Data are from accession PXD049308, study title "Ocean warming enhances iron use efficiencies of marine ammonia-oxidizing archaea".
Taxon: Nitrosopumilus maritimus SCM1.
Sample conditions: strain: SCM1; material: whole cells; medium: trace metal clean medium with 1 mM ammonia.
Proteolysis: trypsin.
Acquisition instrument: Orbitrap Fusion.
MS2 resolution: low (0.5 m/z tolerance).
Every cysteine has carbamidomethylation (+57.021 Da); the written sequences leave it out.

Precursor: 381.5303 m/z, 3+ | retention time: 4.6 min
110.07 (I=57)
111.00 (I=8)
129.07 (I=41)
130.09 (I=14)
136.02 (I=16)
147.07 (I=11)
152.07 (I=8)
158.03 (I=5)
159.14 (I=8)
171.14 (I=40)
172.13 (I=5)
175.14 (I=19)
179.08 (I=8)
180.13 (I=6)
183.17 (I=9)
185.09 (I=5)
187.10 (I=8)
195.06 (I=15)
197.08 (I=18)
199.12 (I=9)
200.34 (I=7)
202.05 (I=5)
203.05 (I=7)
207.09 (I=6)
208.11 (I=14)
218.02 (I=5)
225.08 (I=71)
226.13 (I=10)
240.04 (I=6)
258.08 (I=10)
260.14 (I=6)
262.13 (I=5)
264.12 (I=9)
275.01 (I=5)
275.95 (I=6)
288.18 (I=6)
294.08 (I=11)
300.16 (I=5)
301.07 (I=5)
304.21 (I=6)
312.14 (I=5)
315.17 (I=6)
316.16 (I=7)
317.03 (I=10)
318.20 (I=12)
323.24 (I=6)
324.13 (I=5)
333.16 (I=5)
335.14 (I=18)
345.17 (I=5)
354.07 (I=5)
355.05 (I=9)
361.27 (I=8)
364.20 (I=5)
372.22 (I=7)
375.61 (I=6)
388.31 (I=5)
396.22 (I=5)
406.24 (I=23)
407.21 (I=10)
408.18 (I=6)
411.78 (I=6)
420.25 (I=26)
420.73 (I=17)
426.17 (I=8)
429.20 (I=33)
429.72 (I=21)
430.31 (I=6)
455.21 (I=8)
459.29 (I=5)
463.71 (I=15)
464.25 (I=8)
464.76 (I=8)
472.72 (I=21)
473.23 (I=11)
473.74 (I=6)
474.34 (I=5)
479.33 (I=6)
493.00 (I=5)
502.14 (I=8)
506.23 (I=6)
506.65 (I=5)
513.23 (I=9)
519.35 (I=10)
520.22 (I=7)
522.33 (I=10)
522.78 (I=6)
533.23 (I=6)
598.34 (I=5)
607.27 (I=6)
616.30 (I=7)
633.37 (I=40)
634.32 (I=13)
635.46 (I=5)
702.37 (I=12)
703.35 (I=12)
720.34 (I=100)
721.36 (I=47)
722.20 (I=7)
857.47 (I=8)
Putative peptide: VVSHSNLACR
Confidence: 99%
Modified residues: only the fixed ones
Elemental formula: C46H79N17O15S
Calculated monoisotopic mass: 1141.5662 Da
Share of listed intensity explained: 41%
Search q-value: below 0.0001
From protein: Alcohol dehydrogenase zinc-binding domain protein (Nmar_1622, A9A640)
Residues the ladder does not order: none
Labelled peaks: y1+ (175.14) | y2+ (335.14) | y3+ (406.24) | y4+ (519.35) | y5+ (633.37) | y6+ (720.34) | y7+ (857.47) | y7++ (429.20) | y8++ (472.72) | y9++ (522.33) | b2+ (199.12) | y6-H2O+ (702.37) | y6-NH3+ (703.35) | y7-H2O++ (420.25) | a2+ (171.14) | immonium H (110.07) | y5+ M+1 (634.32) | y6+ M+1 (721.36)